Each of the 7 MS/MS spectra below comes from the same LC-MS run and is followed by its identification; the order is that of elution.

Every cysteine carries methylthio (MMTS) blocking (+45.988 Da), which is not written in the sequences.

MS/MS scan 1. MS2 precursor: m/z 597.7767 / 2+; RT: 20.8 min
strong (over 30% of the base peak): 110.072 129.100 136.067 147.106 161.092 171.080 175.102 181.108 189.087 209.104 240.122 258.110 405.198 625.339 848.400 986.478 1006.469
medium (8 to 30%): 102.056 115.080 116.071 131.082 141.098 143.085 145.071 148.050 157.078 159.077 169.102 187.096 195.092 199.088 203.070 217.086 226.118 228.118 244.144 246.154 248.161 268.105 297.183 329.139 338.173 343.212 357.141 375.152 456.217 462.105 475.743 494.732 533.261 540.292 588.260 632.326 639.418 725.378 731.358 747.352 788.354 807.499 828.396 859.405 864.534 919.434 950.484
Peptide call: TSSATDVQKEE (99%)
Species: Gallus gallus
Interpreted peaks:
161.092 a2
189.087 b2
405.198 y3
258.110 b3-H2O
1006.469 y9
848.400 y7
747.352 y6
494.732 y9-H2O^2
533.261 y4
919.434 y8
102.056 immonium E
632.326 y5
375.152 internal-SATD

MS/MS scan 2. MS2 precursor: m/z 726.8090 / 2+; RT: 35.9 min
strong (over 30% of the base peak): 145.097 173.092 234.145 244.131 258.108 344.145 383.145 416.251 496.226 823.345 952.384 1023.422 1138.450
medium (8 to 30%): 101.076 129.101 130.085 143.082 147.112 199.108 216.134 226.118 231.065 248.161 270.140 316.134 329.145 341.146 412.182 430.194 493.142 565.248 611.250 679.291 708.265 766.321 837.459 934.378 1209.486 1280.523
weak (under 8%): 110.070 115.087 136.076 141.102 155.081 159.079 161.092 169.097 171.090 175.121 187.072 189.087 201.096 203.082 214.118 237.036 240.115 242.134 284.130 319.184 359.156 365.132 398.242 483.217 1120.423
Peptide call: TAAADAEGSNCPATK (99%)
Species: Gallus gallus
Interpreted peaks:
173.092 b2
244.131 b3
145.097 a2
823.345 y8
416.251 y4
1138.450 y11
952.384 y9
1023.422 y10
258.108 internal-AAD
147.112 y1
1209.486 y12
143.082 internal-AA
1280.523 y13
565.248 y5
248.161 y2
430.194 b5
766.321 y7
216.134 a3
679.291 y6
329.145 internal-AAAD
934.378 y9-H2O
226.118 b3-H2O
130.085 y1-NH3
115.087 internal-AA-CO
187.072 internal-AD
398.242 y4-H2O
483.217 b6-H2O
169.097 internal-PA
155.081 b2-H2O
214.118 internal-AAA
141.102 internal-PA-CO

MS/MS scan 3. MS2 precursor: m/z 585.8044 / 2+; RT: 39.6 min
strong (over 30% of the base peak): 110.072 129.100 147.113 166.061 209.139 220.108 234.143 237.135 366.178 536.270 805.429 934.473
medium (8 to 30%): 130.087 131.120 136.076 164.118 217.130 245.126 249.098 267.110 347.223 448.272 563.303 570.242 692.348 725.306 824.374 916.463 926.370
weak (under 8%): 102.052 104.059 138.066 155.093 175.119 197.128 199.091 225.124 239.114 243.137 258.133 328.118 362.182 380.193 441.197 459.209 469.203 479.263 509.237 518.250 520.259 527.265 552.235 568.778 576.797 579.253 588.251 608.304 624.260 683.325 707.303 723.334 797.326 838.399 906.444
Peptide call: VHELEDTLSK (99%)
Species: Gallus gallus
Interpreted peaks:
237.135 b2
536.270 y9^2
110.072 immonium H
934.473 y8
234.143 y2
366.178 b3
209.139 a2
147.113 y1
805.429 y7
267.110 internal-HE
448.272 y4
130.087 y1-NH3
916.463 y8-H2O
692.348 y6
249.098 internal-HE-H2O
563.303 y5
824.374 b7
527.265 y9-H2O^2
723.334 b6
239.114 internal-HE-CO
459.209 internal-LEDT
479.263 b4
608.304 b5
576.797 p-H2O^2
509.237 internal-HELE
362.182 internal-HEL-H2O
380.193 internal-HEL

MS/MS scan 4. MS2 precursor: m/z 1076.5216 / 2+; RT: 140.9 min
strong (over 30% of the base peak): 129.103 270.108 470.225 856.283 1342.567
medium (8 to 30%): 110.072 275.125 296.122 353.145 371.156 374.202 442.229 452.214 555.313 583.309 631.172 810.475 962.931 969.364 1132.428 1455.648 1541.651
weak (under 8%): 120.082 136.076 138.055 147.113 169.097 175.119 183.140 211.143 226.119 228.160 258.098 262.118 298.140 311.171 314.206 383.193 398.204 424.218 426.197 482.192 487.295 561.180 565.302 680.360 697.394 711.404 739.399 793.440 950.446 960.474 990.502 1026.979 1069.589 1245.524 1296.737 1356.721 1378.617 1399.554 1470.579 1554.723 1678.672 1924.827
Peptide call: VKPGDTVIPLYIPQCGECK (99%)
Interpreted peaks:
856.283 y7
1342.567 y11
470.225 internal-PGDTV
129.103 y1-H2O
270.108 internal-PGD
583.309 internal-PGDTVI
1455.648 y12
371.156 internal-PGDT
969.364 y8
810.475 b8
631.172 y5
962.931 y17^2
1132.428 y9
1026.979 y18^2
226.119 internal-PQ
561.180 internal-PQCGE
211.143 b2-NH3
487.295 internal-IPLY
697.394 b7
1245.524 y10
793.440 b8-NH3
1554.723 y13
680.360 b7-NH3
136.076 immonium Y
147.113 y1
398.204 internal-KPGD
314.206 internal-TVI

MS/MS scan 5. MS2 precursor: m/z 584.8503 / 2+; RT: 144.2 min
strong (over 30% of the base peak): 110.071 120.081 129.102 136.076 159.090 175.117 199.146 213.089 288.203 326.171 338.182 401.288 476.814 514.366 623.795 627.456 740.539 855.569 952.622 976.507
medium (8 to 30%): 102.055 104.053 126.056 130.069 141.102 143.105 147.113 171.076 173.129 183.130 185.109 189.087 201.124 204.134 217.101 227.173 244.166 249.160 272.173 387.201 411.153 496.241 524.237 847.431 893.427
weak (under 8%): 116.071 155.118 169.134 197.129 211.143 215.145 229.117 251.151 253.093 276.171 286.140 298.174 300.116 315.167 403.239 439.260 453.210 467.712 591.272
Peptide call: ESPDLLLLLR (99%)
Species: Gallus gallus
Interpreted peaks:
514.366 y4
627.456 y5
175.117 y1
740.539 y6
855.569 y7
952.622 y8
326.171 internal-PDL
476.814 y8^2
288.203 y2
401.288 y3
102.055 a1
411.153 b4-H2O
189.087 a2
524.237 b5-H2O
286.140 a3

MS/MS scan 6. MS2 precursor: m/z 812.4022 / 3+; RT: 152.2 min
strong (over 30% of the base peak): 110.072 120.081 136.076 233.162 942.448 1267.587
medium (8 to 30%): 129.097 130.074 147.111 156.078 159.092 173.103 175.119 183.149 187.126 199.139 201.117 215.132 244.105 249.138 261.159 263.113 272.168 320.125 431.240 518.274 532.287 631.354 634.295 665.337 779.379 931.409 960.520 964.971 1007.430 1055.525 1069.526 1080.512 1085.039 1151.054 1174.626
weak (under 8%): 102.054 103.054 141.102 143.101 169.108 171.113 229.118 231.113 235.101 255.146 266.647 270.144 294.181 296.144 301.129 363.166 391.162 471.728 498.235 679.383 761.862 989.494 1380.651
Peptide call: FLFTDKEAEADILYNFSHFK (99%)
Species: Gallus gallus
Interpreted peaks:
120.081 immonium F
136.076 immonium Y
233.162 a2
942.448 y7
110.072 immonium H
1267.587 b11
261.159 b2
1055.525 y8
779.379 y6
147.111 y1
431.240 y3
634.295 b11^2
518.274 y4
665.337 y5
294.181 y2
102.054 immonium E
1380.651 b12
471.728 y7^2
229.118 internal-DI

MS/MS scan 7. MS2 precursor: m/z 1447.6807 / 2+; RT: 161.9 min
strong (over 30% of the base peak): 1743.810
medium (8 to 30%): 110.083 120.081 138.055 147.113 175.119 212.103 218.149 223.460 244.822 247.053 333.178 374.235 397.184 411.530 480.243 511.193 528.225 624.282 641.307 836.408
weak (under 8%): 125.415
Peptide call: NPNAMLLNVDEELAQDYQNELFDAK (90%)
Species: Gallus gallus
Interpreted peaks:
528.225 b5
624.282 b6-NH3
397.184 b4
641.307 b6
511.193 b5-NH3
836.408 y7
212.103 b2
218.149 y2
480.243 y4
147.113 y1
333.178 y3
120.081 immonium F

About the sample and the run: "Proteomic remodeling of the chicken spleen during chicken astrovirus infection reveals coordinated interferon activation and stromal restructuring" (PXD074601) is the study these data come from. Source species: Gallus gallus. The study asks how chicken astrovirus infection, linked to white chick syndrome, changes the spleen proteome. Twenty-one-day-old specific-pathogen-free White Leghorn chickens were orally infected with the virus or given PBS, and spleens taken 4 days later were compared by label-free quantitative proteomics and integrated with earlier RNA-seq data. Spleen homogenized in SDS buffer, FASP digestion with trypsin/LysC after TCEP reduction and MMTS alkylation; nanoAcquity UPLC RP-18 160 min gradient, Q Exactive, data-dependent top-12 MS/MS, label-free quantification. Sample details: strain: specific-pathogen-free White Leghorn; material: spleen; time: 4 days post-infection. The digestion used trypsin. Note that the instrument was Q Exactive.